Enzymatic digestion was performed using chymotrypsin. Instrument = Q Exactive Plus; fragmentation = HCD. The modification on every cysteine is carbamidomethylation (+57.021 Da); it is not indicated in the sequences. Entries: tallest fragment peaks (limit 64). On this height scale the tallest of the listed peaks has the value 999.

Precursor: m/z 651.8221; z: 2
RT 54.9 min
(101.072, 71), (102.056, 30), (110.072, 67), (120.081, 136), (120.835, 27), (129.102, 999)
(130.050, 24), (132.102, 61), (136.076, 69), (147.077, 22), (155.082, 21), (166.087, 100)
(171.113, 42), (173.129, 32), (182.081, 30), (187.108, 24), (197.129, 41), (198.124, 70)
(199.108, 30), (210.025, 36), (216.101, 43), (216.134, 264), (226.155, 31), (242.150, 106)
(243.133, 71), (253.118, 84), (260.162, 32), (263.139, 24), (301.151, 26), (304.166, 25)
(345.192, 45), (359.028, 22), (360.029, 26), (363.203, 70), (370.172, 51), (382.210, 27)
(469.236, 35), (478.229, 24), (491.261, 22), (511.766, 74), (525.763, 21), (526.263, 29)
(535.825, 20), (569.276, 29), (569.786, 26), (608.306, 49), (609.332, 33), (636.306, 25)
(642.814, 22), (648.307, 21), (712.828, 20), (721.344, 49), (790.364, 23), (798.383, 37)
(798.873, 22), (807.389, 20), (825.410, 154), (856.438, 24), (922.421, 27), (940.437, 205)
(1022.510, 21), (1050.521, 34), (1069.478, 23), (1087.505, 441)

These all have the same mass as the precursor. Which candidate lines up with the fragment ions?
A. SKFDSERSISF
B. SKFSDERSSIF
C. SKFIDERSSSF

Option: A; peptide: SKFDSERSISF.

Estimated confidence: firm, 99%
Marked peaks: 102.06: imm(E), 120.08: imm(F), 166.09: y1+, 198.12: b2-H2O+, 199.11: b2-NH3+, 216.13: b2+, 253.12: y2+, 345.19: b3-H2O+, 363.20: b3+, 478.23: b4+, 525.76: b9++, 569.28: b10++, 608.31: y10++, 609.33: y5+, 642.81: precursor-H2O++, 721.34: y6-NH3+, 825.41: y7+, 922.42: y8-H2O+, 940.44: y8+, 1050.52: b9+, 1087.51: y9+